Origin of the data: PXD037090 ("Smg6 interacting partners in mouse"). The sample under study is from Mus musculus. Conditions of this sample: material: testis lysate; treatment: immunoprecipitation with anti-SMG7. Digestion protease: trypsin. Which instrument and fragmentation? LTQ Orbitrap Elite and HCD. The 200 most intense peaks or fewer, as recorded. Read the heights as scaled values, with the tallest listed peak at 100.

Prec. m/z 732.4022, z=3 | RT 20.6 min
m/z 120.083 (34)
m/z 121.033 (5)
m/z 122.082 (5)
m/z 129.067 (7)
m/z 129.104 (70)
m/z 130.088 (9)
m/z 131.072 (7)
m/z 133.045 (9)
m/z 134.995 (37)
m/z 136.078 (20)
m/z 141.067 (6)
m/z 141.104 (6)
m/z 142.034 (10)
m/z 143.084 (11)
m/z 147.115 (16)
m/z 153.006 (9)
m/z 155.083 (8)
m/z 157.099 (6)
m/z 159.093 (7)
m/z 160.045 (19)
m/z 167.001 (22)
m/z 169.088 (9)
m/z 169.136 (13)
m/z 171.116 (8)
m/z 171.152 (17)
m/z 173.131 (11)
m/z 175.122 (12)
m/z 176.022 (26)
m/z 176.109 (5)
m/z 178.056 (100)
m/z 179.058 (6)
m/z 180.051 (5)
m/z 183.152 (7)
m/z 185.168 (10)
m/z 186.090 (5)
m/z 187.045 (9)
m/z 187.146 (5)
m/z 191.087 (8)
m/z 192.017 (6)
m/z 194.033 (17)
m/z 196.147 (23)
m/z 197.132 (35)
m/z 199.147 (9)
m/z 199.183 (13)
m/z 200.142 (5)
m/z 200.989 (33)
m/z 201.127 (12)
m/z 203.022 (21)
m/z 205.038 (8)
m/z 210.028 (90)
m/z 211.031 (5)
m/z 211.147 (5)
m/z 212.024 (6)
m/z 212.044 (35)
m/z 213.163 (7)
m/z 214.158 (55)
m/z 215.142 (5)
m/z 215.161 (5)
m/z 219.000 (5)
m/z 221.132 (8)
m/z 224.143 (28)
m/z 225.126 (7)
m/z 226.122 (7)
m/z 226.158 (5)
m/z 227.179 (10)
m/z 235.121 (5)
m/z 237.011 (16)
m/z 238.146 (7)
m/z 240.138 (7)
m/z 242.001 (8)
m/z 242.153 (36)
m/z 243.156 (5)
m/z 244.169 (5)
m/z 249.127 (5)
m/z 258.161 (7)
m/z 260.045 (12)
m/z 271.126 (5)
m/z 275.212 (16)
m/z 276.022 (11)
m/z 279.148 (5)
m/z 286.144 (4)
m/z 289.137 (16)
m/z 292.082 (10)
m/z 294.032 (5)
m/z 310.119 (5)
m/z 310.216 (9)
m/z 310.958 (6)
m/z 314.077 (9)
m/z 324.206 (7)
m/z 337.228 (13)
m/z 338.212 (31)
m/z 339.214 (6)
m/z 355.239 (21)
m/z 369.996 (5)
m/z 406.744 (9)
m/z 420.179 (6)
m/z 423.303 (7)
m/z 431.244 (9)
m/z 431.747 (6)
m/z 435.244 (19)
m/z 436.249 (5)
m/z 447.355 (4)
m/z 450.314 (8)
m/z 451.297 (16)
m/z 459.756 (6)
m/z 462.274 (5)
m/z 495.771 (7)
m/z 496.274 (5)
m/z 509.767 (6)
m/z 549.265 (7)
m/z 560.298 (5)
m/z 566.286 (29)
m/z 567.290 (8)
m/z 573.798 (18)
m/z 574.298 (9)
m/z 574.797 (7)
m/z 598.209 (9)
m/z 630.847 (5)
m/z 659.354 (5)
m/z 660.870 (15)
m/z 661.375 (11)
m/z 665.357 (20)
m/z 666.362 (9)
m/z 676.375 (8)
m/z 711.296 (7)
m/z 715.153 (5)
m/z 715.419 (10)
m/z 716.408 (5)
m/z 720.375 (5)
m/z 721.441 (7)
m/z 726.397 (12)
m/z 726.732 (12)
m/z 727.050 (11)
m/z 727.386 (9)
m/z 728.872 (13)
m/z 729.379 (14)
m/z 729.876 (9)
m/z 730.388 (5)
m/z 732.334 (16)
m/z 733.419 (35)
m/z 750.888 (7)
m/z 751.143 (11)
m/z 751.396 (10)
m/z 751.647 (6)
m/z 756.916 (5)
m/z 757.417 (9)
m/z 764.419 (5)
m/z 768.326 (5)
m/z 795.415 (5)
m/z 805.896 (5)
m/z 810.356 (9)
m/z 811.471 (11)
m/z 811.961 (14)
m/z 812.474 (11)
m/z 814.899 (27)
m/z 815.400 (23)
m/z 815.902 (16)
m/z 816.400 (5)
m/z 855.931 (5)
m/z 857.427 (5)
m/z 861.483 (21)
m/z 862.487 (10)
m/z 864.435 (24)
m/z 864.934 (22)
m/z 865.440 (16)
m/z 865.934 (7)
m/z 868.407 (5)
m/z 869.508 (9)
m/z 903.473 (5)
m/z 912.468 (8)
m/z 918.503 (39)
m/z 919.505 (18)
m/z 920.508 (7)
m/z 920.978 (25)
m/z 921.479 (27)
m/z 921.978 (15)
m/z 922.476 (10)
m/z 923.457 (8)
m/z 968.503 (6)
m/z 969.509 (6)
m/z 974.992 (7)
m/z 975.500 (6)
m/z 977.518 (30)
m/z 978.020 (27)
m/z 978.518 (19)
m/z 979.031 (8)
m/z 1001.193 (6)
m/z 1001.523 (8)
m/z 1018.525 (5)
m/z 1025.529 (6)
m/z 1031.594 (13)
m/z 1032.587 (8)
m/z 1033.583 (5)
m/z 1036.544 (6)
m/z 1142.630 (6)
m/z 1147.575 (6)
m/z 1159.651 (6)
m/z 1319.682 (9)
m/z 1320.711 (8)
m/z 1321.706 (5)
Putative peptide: QLILVGDHC(cam)QLGPVVMC(cam)KK [probable, 90%]
Molecular formula: C95H163N27O26S3 | Share of listed intensity explained: 43% | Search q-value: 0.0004 | Measured neutral mass: 2194.185 Da
Interpreted peaks:
- y1-H2O, 129.104
- a2, 214.158
- y8, 918.503
- b2, 242.153
- b3-NH3, 338.212
- y17^2, 977.518
- y4, 566.286
- b2-H2O, 224.143
- y16^2 iso1, 921.479
- y14^2, 814.899
- y17^2 iso1, 978.020
- y16^2, 920.978
- y15^2, 864.435
- y14^2 iso1, 815.400
- y15^2 iso1, 864.934
- y7, 861.483
- b3, 355.239
- y5, 665.357
- y3, 435.244
- y17^2 iso2, 978.518
- b10-H2O^2, 573.798
- y8 iso1, 919.505
- y15^2 iso2, 865.440
- y2, 275.212
- y1, 147.115
- y14^2 iso2, 815.902
- b4-NH3, 451.297
- y16^2 iso2, 921.978
- y12^2 iso1, 729.379
- b3-H2O, 337.228
- y9, 1031.594
- y12^2, 728.872
- prec-H2O^3 iso1, 726.732
- prec-H2O^3, 726.397
- y7 iso1, 862.487
- y16^2 iso3, 922.476
- immonium C(cam), 133.045
- y1-NH3, 130.088
- y7^2, 431.244
- y12^2 iso2, 729.876
- b10-H2O^2 iso1, 574.298
- y11, 1319.682
- y5 iso1, 666.362
- b14-H2O^2 iso1, 757.417
- y4 iso1, 567.290
- b4-H2O, 450.314
- y16-NH3^2, 912.468
- y4-NH3, 549.265
- y15^2 iso3, 865.934
- b7-H2O, 721.441
- y8 iso2, 920.508
- b2-NH3, 225.126
- b10-H2O^2 iso2, 574.797
- y10, 1159.651
- b3-NH3 iso1, 339.214
- b9-H2O^2, 509.767
- y10-NH3, 1142.630
- b9, 1036.544
- b10-NH3, 1147.575
- internal MC(cam)K, 420.179
- y8^2, 459.756
- y7^2 iso1, 431.747
- a2 iso1, 215.161
- y14^2 iso3, 816.400
- y6, 764.419
- b14-H2O^2, 756.916
- internal GDH, 310.119
- y3 iso1, 436.249
- y14-H2O^2, 805.896
- b9-H2O, 1018.525
- b2 iso1, 243.156